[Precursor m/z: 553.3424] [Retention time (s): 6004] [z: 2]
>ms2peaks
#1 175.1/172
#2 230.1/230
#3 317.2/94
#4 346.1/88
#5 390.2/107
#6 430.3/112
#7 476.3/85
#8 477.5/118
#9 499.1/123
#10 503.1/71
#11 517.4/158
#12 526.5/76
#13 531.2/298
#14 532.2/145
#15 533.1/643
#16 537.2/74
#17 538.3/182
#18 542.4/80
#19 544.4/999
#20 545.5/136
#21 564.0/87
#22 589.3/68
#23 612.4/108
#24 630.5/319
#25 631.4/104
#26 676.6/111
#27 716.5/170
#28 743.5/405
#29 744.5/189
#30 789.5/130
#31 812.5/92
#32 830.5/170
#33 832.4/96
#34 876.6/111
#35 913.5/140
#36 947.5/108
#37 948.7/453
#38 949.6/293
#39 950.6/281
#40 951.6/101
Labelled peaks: y1 (175.1), y4 (476.3), y5 (589.3), y7 (789.5), b1 (317.2), b2 (430.3), b3 (517.4), b4 (630.5), b5 (743.5), b6 (830.5), y3-17 (346.1), b4-18 (612.4), b6-18 (812.5), b7-18 (913.5), p-18^2 (544.4), b4 13C (631.4), b5 13C (744.5)
Best match: [TMT6plex]-SLSIISTR
Match probability: 0.99
Next best: nothing close
Molecular formula: C45[13C]4H89N12[15N]O15 | Mass error: -0.3 ppm | Intensity explained: 46% | Bonds covered: 7 of 7 | Measured neutral mass: 1104.670 Da

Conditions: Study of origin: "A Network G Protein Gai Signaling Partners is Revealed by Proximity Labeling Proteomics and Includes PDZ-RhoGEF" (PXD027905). The sample was obtained from Homo sapiens. Proteins were proteolysed with trypsin. The instrument was Orbitrap Fusion, and the fragmentation method was CID. Fragment masses are of low resolution, good to about 0.5 m/z.